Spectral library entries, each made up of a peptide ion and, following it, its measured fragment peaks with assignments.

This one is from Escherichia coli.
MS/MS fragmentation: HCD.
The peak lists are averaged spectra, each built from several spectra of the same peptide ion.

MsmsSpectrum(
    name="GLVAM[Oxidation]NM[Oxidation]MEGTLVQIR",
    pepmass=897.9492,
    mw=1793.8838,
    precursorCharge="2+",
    mzs=[101.07,110.07,120.08,129.10,130.09,136.08,141.10,143.12,147.11,169.10,171.11,175.12,189.12,197.13,210.02,215.14,225.12,228.10,243.13,254.15,257.16,268.17,270.18,282.15,285.16,288.20,300.16,319.11,367.23,385.24,395.23,413.24,416.26,419.22,476.25,515.33,582.28,628.41,641.36,648.29,692.29,729.46,731.36,749.35,786.48,864.43,866.44,872.92,880.44,889.44,915.53,1017.34,1045.53,1046.57,1116.41,1129.60,1174.54,1193.60,1215.47,1243.64,1286.52,1307.64,1383.57,1454.68],
    intensities=[5,6,7,8,4,10,7,20,6,16,12,22,4,5,5,13,23,6,17,17,9,23,15,11,9,11,53,7,29,26,7,11,31,13,13,13,5,10,9,6,52,5,7,22,27,6,7,28,12,8,19,39,8,24,33,5,5,7,15,9,9,14,100,5],
    label=["immonium Q","","","","","","","a2","","","b2","y1","","","","","","","","","","","b3","","","y2","","","","","","","y3","","","y4","","y5","","","","y6","","","y7","","","","","precursor-NH3++","y8","","","y9","","y10-CH4SO","","y10","","y11-CH4SO","","y11","","y12"]
)
Confidence: 95%

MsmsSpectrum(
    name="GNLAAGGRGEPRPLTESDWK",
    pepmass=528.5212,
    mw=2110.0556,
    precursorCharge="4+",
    mzs=[147.11,155.05,157.13,159.09,170.06,172.07,175.12,183.11,185.09,185.13,195.11,199.11,200.14,240.14,257.16,266.15,268.13,270.16,285.16,288.17,298.16,311.17,315.18,316.17,333.19,339.17,383.19,457.22,500.26,562.29,571.30,585.97,599.29,609.65,614.82,647.34,676.36,676.84,677.33,703.36,703.85,711.88,712.36,739.37,747.87,804.41,805.90,840.91,841.40,896.45,975.48],
    intensities=[29,22,4,33,7,56,17,8,4,4,3,15,5,44,6,12,7,4,12,16,8,28,6,17,91,12,12,5,8,8,6,35,27,32,42,19,6,22,46,5,5,6,100,5,84,44,8,7,12,30,6],
    label=["y1","b2-NH3","LA-CO internal","immonium W","","b2","","","","LA internal","","","","","a3","","y4++","","b3","","","","y2-H2O","y2-NH3","y2","b4-NH3","","","","y15+++","","y16+++","","y17+++","y10++","y18+++","","","","","","","","","","","y14-NH3++","","","","y8"]
)
Confidence: 99%

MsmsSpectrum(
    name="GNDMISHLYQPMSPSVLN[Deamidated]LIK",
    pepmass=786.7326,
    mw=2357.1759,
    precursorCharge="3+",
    mzs=[110.07,120.08,136.07,147.11,153.10,169.13,172.07,175.12,178.32,197.13,201.10,225.09,229.10,233.13,260.20,261.12,274.18,284.16,287.10,296.19,360.19,367.23,373.28,442.77,459.26,477.28,488.30,601.39,629.30,673.36,687.82,688.83,788.44,802.86,859.40,868.39,884.54,915.94,951.46,971.56,1000.99,1031.45,1032.45,1050.52,1099.06,1099.56,1159.51,1199.65,1200.66,1229.56,1427.69],
    intensities=[5,4,35,8,9,22,6,11,61,26,11,8,7,23,6,31,23,7,11,14,21,11,9,9,7,7,17,10,8,27,19,7,10,20,35,13,31,38,78,22,100,13,16,57,11,20,20,16,17,9,7],
    label=["immonium H","","immonium Y","y1","","","b2","","","","","","","","y2","","","PSV internal","b3","","","","y3","y8++","","y9-H2O++","y4","y5","","","","","","","","b8","y8","","","y9","","b9","b9 iso1","","","","b10","y11","y11 iso1","",""]
)
Confidence: 99%